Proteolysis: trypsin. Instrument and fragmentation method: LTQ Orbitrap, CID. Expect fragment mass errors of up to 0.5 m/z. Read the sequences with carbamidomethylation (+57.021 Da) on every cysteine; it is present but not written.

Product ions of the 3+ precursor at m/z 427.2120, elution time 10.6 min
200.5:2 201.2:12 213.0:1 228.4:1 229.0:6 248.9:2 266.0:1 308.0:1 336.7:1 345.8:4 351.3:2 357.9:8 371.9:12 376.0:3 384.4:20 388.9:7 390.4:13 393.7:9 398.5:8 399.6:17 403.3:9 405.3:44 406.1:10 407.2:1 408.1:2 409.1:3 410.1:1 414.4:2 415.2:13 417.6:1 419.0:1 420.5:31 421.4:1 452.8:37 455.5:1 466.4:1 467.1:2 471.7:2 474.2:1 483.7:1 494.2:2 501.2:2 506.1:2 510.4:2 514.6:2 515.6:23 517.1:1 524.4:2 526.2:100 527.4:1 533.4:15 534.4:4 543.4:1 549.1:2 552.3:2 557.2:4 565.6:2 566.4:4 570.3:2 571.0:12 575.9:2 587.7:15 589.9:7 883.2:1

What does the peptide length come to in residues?
11 amino acid residues.

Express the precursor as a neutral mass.
Evaluating 3 × (m/z − 1.00728) gives 1278.614 Da.

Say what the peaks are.
201.2 = a2 or y2-H2O, 229.0 = b2, 345.8 = y6++, 376.0 = b3, 403.3 = y7++ or b7++, 452.8 = y8++, 526.2 = y9++

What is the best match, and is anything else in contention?
DLM(ox)VDQSKKAE (98%)

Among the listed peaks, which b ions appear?
b2 and b3.